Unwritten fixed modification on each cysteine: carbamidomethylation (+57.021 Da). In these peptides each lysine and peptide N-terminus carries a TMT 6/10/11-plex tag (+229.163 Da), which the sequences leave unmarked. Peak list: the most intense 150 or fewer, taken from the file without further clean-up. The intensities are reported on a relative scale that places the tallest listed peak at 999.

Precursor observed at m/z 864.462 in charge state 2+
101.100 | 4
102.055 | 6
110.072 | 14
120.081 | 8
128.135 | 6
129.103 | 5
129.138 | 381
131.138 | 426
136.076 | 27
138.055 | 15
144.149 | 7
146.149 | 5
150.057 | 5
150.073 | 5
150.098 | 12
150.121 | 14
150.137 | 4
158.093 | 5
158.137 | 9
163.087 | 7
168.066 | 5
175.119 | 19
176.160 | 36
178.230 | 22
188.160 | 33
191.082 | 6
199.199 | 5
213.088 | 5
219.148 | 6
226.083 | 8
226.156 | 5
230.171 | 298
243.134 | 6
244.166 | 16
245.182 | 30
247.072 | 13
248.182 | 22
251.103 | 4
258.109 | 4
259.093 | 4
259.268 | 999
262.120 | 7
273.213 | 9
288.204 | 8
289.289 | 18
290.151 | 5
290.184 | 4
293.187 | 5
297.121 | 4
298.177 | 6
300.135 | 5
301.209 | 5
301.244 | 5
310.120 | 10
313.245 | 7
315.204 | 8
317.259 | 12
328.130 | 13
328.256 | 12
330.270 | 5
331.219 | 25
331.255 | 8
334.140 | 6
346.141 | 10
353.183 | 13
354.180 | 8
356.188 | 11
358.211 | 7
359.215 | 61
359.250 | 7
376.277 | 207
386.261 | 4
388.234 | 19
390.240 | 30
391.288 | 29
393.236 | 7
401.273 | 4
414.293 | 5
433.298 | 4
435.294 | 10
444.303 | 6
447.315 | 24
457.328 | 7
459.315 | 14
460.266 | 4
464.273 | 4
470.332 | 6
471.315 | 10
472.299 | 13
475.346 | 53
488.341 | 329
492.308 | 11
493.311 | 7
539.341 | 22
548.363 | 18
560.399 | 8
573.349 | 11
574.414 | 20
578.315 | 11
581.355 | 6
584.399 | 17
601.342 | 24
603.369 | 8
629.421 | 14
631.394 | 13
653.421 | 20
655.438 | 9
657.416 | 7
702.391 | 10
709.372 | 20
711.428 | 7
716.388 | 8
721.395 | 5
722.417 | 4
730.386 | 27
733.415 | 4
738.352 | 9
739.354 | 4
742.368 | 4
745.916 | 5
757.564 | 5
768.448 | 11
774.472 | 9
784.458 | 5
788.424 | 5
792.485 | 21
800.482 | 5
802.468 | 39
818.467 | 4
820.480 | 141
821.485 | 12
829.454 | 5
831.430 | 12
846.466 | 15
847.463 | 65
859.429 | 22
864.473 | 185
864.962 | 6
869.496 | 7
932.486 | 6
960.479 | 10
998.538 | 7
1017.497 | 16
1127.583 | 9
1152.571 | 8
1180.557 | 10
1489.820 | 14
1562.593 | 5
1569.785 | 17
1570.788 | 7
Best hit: ELEEETGYTAK (prob. 99%)
Mods: only the fixed ones
Molecular formula: C70[13C]8H124N14[15N]2O27
From protein: ADP-ribose pyrophosphatase (nudF, P54570)
Species: Bacillus subtilis
Neutral mass: 1726.909 Da
Fragment matches:
102.055 → imm E
128.135 → reporter
129.138 → reporter
131.138 → reporter
136.076 → imm Y
230.171 → cleaved tag
331.219 → a1
359.215 → b1
359.250 → y1-NH3
376.277 → y1
444.303 → a2
447.315 → y2
472.299 → b2
548.363 → y3
573.349 → a3
601.342 → b3
702.391 → a4
711.428 → y4
730.386 → b4
768.448 → y5
831.430 → a5
859.429 → b5
869.496 → y6
932.486 → a6
960.479 → b6
998.538 → y7
1017.497 → b7
1127.583 → y8
1152.571 → a8
1180.557 → b8

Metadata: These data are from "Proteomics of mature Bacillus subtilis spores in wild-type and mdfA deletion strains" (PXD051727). Organism(s): Bacillus subtilis PY79. Conditions of this sample: strain: PY79; material: mature spores; extract: high pH reversed-phase peptide fraction; fraction: 1. The protein sample was treated with trypsin for digestion. Note that the instrument was Orbitrap Fusion.